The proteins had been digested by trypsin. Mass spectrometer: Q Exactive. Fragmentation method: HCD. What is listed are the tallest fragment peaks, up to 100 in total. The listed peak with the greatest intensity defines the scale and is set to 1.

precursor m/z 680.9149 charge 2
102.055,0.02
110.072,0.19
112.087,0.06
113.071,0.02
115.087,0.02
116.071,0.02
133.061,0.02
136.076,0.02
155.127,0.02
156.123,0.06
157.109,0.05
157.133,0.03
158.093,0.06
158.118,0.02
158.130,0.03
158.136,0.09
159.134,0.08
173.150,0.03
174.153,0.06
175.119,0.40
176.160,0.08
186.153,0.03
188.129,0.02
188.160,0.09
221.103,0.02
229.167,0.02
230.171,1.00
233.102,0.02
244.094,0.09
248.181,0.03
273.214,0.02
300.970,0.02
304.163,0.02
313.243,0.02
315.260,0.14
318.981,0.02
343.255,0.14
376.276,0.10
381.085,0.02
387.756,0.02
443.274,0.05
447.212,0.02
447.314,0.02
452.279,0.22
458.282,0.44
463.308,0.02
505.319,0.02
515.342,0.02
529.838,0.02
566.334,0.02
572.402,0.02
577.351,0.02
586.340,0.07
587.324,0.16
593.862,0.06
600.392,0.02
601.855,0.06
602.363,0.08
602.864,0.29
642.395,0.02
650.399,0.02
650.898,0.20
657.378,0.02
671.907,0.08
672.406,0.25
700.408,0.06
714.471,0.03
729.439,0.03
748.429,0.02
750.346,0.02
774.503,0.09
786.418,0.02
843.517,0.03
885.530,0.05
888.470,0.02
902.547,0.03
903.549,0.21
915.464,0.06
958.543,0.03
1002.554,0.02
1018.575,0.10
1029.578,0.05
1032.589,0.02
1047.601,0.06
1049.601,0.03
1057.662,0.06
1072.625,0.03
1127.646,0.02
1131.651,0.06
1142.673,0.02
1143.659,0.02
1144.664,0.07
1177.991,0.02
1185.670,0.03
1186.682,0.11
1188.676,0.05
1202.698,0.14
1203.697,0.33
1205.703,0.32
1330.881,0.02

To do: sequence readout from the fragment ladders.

Precursor neutral mass is 1359.815 Da (m/z 680.9149, charge state 2+).

y ladder (C-terminus first), start = water + proton (19.018):
y1 175.119: +156.101 = R
y2 304.163: +129.044 = E
y4 774.503: +470.340 = a gap that could be K(+229.16) + L/I
y5 903.549: +129.046 = E
y6 1018.575: +115.026 = D
MH+ minus the last y ion: 342.25 = L/I with the terminal +229.16

From a start of one proton (1.007), the b ions read from the N-terminal end:
b1 343.255: +342.248 = L/I with the terminal +229.16
b2 458.282: +115.027 = D
b3 587.324: +129.042 = E
b4 700.408: +113.084 = L/I
b5 1057.662: +357.254 = K(+229.16)
From the final b ion to the whole peptide (MH+ minus water): 285.15 = a gap that could be E + R, or V + W

The matched peptide reads [TMT6plex]-LDELK[TMT6plex]ER and has a calculated mass of 1359.813 Da. Note that the steps do not separate L from I.

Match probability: 95%
Fragment assignments:
102.055 immonium E
112.087 immonium R-NH3
157.109 y1-H2O
158.093 y1-NH3
175.119 y1
230.171 tag ion
304.163 y2
315.260 a1
343.255 b1
387.756 y4 2+
443.274 y5-H2O 2+
452.279 y5 2+
458.282 b2
587.324 b3
593.862 b6 2+
600.392 internal-ELK[TMT6plex]
671.907 prec-H2O 2+
672.406 prec-NH3 2+
700.408 b4
729.439 internal-ELK[TMT6plex]E
774.503 y4
885.530 y5-H2O
903.549 y5
1018.575 y6
1057.662 b5